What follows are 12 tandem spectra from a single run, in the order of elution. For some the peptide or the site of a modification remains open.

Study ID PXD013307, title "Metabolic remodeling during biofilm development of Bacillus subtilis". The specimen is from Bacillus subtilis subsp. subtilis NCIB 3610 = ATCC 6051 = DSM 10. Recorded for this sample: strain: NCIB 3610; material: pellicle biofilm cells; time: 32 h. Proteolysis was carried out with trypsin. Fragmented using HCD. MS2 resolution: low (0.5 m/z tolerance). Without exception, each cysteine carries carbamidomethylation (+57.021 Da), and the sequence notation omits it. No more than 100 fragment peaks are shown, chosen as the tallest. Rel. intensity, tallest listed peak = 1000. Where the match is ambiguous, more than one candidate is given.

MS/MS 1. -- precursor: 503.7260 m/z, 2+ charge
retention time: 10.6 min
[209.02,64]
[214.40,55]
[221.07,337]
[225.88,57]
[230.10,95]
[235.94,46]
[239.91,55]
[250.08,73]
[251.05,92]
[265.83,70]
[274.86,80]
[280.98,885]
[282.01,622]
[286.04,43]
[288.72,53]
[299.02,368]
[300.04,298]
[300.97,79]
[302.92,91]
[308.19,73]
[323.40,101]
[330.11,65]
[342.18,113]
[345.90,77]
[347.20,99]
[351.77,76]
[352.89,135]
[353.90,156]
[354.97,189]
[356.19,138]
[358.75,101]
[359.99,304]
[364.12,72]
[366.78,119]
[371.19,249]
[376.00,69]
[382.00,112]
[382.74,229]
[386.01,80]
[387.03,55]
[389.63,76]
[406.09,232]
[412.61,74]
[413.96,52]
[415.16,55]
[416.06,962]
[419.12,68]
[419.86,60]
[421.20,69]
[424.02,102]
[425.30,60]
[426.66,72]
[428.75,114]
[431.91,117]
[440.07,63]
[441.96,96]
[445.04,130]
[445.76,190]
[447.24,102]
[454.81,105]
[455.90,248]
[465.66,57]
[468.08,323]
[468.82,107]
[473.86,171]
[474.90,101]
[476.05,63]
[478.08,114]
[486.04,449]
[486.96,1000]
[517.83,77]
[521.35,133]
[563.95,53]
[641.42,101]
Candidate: none found

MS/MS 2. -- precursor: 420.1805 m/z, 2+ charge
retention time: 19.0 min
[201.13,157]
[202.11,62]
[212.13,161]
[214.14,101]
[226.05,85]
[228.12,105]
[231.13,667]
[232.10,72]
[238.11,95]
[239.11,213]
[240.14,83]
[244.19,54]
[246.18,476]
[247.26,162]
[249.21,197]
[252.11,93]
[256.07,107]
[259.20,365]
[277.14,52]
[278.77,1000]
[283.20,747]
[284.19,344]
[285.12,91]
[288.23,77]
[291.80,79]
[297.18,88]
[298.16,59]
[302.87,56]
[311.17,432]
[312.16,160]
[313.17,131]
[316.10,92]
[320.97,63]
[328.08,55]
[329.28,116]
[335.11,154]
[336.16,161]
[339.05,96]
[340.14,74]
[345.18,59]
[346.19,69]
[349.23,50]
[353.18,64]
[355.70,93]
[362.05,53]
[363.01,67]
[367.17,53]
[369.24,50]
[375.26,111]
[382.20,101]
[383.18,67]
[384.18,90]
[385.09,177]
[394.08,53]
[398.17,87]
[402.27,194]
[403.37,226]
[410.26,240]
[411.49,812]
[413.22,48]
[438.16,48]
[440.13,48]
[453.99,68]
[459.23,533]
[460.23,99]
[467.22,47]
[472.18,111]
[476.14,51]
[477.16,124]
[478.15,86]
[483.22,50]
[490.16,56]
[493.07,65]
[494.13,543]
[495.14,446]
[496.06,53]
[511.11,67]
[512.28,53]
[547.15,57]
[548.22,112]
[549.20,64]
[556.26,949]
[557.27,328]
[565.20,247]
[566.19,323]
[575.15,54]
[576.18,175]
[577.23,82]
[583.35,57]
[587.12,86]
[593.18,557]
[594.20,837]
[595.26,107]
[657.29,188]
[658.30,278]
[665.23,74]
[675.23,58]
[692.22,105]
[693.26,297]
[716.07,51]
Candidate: M(ox)TSEEAR
ID confidence: 0.50
Marked peaks:
- y2, 246.18
- y3, 375.26
- y6, 692.22
- b2, 249.21
- b3, 336.16
- b5, 594.20
- b6, 665.23
- y2-H2O, 228.12
- b2-H2O, 231.13
- b5-H2O, 576.18
- precursor-H2O^2+, 411.49
- b5-H2O isotope, 577.23
- b5 isotope, 595.26

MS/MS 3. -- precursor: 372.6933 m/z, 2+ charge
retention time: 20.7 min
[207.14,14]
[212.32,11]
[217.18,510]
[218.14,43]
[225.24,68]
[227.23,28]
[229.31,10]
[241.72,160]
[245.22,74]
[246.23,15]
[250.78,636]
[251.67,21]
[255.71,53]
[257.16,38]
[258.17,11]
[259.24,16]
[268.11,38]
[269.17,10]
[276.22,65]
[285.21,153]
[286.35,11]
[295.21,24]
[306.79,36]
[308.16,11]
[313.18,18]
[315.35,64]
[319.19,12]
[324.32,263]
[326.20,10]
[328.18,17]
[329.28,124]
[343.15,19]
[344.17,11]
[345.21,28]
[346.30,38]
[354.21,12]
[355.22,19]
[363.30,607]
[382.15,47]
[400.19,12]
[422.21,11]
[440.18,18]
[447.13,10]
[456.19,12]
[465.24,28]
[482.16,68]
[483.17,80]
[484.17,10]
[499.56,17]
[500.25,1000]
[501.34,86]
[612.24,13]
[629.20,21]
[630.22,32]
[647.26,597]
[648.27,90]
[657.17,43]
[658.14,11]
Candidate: no reliable match

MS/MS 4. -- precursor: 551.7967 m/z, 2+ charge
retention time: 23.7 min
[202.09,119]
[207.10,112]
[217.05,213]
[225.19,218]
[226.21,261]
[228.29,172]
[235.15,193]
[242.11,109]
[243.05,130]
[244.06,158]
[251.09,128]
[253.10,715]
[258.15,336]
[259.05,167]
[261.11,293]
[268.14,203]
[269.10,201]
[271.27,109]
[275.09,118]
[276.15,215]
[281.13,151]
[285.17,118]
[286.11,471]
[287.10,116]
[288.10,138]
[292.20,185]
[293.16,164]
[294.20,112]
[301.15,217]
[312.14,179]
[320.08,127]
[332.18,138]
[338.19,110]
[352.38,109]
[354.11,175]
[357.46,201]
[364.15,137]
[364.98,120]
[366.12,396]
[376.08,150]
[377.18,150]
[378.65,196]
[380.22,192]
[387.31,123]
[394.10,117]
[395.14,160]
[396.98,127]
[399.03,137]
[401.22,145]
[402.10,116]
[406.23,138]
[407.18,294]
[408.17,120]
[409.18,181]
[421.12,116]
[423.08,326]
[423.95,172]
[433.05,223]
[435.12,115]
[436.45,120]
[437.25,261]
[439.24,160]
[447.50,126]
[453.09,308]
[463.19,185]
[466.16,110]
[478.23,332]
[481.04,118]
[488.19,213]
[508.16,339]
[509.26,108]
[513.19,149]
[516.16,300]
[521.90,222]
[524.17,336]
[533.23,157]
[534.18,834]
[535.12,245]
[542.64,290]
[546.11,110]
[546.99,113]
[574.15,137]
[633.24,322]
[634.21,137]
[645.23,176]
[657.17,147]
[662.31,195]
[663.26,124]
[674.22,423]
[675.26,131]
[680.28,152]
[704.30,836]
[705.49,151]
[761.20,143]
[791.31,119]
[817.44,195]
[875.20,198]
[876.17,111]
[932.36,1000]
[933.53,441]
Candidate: NGNIASLGTQK
ID confidence: 0.90
Marked peaks:
- y2, 275.09
- y3, 376.08
- y4, 433.05
- y5, 546.11
- y6, 633.24
- y7, 704.30
- y8, 817.44
- b3, 286.11
- b4, 399.03
- a3, 258.15
- precursor-H2O^2+, 542.64
- y6 isotope, 634.21
- y7 isotope, 705.49

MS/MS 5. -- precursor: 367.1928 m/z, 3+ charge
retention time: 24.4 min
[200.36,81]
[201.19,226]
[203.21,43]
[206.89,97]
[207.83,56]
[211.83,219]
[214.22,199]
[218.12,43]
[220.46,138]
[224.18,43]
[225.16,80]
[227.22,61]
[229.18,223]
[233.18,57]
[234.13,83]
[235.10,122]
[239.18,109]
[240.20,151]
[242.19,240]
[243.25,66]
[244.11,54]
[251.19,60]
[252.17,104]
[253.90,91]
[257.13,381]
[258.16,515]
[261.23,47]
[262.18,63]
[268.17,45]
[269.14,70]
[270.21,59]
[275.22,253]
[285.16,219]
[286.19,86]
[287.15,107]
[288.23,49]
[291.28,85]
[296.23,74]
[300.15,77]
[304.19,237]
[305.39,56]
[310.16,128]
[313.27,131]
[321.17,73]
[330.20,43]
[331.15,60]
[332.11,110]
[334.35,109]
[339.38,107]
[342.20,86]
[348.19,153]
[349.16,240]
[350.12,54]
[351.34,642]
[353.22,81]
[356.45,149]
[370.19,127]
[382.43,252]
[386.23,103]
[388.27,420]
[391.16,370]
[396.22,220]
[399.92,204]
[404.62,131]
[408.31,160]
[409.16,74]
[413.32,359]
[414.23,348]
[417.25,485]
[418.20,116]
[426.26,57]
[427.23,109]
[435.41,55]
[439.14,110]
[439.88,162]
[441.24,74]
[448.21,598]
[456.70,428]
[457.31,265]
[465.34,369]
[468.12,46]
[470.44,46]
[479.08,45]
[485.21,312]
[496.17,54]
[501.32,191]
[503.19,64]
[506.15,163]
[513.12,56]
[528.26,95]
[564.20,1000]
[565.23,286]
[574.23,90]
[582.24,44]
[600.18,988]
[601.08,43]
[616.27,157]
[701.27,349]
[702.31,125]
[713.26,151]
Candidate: GINNHFIER
ID confidence: 0.80
Marked peaks:
- y2, 304.19
- y3, 417.25
- y4, 564.20
- y5, 701.27
- y5^2+, 351.34
- y6^2+, 408.31
- y7^2+, 465.34
- b3, 285.16
- a3, 257.13
- y3 isotope, 418.20
- y4 isotope, 565.23
- y5 isotope, 702.31

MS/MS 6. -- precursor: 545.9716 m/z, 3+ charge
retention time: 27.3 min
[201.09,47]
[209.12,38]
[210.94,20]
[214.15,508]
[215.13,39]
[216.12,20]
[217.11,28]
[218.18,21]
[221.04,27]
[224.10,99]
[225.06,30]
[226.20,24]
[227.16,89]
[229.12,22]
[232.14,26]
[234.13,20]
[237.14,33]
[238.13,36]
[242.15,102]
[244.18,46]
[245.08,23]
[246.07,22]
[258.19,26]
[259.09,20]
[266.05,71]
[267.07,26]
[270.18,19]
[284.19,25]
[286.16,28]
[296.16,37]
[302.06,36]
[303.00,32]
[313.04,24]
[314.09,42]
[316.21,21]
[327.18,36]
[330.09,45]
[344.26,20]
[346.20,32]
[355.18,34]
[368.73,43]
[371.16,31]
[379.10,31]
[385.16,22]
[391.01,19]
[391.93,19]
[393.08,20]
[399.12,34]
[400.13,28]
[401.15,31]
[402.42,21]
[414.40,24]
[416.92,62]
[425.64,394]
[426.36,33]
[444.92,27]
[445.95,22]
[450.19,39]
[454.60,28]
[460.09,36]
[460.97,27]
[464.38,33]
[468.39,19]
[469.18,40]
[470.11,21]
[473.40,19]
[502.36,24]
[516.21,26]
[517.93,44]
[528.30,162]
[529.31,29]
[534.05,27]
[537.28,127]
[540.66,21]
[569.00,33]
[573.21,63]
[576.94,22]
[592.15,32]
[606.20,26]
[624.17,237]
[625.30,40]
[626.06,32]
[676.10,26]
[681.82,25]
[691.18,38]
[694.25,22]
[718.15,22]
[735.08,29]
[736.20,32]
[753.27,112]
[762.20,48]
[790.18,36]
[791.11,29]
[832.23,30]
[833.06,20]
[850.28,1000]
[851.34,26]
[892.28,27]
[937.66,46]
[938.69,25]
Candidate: unidentified

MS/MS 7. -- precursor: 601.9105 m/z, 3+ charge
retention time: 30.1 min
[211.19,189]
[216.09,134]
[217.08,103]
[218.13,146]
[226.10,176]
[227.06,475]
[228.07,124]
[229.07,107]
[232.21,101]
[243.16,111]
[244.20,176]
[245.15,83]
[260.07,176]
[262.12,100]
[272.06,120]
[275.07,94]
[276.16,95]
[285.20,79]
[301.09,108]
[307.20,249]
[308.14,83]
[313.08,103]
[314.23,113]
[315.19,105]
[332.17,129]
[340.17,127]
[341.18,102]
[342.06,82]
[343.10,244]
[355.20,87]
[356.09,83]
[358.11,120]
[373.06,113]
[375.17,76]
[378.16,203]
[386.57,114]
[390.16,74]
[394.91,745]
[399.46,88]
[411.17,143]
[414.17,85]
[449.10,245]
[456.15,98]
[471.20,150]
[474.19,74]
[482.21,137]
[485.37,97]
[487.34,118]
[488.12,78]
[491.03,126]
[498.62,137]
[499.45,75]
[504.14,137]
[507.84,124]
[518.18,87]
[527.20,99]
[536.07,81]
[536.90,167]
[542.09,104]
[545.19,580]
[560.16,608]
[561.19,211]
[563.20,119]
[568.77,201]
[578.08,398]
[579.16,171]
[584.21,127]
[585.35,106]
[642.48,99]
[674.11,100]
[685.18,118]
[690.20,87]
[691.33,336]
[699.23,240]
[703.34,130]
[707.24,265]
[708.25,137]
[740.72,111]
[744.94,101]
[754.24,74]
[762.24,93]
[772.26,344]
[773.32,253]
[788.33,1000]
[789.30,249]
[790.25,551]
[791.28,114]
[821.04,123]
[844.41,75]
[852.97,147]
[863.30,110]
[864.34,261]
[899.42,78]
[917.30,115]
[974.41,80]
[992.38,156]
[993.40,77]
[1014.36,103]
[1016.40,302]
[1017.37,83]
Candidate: none found

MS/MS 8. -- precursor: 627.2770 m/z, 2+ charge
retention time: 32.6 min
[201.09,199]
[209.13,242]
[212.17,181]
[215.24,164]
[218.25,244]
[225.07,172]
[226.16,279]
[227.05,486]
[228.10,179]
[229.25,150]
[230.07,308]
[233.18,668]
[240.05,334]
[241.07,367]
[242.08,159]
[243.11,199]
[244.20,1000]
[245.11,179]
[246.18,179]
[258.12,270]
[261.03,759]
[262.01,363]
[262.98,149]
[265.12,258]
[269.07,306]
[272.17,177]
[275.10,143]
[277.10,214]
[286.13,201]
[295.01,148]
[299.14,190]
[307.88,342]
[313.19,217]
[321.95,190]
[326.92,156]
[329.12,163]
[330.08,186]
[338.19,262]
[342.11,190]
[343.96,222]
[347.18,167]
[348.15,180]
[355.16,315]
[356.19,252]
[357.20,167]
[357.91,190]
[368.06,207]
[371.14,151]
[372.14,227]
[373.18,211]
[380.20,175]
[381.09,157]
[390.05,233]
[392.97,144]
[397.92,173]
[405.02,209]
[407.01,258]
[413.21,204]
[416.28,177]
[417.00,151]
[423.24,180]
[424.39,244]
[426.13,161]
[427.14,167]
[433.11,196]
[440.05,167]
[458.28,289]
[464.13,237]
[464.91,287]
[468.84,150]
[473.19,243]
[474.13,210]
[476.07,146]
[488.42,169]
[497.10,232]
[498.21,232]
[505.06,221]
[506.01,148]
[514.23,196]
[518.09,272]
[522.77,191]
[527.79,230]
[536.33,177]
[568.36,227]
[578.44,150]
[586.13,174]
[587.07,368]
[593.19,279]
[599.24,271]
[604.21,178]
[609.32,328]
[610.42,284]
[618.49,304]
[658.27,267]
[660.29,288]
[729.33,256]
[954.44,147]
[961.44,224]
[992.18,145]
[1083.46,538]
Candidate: not identified

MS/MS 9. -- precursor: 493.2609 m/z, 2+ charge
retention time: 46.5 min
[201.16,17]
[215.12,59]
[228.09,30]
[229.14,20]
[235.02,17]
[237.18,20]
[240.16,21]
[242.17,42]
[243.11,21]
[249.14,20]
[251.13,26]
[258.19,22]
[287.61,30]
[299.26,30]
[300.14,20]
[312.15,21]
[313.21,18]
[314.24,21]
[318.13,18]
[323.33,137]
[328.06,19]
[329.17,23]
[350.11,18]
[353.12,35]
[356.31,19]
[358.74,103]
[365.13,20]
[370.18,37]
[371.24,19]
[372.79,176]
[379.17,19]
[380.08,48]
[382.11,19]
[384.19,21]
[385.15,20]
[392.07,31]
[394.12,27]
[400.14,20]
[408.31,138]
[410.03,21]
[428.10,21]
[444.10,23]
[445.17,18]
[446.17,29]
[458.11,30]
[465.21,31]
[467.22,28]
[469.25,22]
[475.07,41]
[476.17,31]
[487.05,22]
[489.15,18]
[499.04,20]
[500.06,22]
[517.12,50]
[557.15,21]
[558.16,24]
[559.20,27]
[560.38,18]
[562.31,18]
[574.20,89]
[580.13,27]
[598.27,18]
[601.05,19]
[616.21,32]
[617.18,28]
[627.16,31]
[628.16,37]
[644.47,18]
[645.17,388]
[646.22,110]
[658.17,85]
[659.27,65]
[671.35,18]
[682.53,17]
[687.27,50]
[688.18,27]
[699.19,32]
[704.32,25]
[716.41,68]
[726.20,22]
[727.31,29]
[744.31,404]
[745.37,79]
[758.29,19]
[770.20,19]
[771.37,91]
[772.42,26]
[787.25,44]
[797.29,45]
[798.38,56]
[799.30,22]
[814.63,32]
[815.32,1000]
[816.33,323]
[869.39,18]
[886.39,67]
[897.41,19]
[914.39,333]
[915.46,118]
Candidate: not identified

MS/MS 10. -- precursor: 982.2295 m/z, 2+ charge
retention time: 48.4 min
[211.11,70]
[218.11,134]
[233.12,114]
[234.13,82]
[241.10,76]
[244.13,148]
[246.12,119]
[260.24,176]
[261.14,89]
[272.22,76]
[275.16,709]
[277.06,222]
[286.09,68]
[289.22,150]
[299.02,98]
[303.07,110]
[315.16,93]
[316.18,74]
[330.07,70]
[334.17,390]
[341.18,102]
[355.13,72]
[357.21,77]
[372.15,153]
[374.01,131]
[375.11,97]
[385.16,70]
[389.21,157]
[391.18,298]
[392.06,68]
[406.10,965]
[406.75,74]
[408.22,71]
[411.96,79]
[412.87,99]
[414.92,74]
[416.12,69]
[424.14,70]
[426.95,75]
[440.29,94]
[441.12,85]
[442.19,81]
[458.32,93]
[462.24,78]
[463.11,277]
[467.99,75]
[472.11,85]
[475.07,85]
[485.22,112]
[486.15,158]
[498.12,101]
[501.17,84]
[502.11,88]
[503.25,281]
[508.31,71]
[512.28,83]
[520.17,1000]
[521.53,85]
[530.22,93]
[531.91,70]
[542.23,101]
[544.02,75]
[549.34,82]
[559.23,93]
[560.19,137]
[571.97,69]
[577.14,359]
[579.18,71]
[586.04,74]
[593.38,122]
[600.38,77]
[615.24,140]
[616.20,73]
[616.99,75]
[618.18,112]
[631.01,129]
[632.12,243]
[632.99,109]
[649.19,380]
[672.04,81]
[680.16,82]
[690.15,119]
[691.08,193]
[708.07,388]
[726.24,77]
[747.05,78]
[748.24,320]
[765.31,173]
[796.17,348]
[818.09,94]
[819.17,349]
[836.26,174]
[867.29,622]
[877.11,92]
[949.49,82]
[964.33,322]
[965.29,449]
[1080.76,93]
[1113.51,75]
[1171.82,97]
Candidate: no peptide assigned

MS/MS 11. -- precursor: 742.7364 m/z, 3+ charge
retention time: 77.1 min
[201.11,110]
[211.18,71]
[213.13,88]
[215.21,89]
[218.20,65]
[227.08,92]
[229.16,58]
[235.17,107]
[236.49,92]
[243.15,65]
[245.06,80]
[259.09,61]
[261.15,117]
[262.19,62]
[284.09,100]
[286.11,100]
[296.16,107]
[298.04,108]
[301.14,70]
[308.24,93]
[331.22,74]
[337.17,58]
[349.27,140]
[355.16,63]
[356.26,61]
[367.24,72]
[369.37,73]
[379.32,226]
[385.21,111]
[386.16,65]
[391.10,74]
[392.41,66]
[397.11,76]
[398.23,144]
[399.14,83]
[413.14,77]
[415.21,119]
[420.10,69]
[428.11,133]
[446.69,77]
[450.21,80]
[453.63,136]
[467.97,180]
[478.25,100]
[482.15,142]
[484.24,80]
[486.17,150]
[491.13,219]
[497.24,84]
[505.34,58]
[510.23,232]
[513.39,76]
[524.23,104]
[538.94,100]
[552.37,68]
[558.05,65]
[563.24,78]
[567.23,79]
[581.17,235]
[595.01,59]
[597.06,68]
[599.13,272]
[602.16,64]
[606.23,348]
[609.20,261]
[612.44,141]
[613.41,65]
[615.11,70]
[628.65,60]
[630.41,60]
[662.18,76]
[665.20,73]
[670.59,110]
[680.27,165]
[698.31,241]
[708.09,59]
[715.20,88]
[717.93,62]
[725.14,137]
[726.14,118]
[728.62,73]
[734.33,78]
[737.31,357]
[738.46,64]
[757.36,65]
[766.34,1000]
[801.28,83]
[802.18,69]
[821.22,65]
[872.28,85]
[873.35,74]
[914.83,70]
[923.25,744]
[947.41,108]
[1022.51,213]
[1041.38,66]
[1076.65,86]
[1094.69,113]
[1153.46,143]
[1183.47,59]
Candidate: not identified

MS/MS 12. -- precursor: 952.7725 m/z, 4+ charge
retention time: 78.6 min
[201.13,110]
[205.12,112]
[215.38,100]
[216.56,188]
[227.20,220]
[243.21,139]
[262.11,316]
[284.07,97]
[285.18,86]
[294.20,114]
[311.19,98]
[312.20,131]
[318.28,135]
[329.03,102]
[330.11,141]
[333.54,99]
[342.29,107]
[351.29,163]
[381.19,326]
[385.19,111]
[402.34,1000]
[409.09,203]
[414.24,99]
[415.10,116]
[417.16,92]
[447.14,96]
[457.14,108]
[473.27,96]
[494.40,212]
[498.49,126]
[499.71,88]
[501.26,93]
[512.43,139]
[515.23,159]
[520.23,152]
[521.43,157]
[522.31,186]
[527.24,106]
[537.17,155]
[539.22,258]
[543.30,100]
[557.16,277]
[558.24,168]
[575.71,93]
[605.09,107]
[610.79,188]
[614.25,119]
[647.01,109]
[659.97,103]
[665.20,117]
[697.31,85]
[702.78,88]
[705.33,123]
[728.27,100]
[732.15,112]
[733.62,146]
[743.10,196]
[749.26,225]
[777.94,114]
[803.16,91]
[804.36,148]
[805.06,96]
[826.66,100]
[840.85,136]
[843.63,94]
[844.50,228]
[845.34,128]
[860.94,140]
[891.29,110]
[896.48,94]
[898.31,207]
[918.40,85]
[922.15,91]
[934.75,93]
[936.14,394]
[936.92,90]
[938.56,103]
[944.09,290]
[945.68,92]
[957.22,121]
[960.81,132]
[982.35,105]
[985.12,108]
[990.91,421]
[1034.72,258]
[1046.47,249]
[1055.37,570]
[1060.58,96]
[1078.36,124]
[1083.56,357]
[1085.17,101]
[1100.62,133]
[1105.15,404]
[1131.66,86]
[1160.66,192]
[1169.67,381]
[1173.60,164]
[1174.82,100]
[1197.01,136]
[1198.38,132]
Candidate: EISKVPFLPVDRLITNDEVEDILNTLTEVLPTGK
ID confidence: 0.90
Marked peaks:
- y4, 402.34
- y5, 515.23
- y6, 614.25
- y8, 844.50
- y17^2+, 936.14
- b2, 243.21
- b3, 330.11
- b5, 557.16
- b19^2+, 1083.56
- b5-H2O, 539.22
- b8-H2O, 896.48
- y8 isotope, 845.34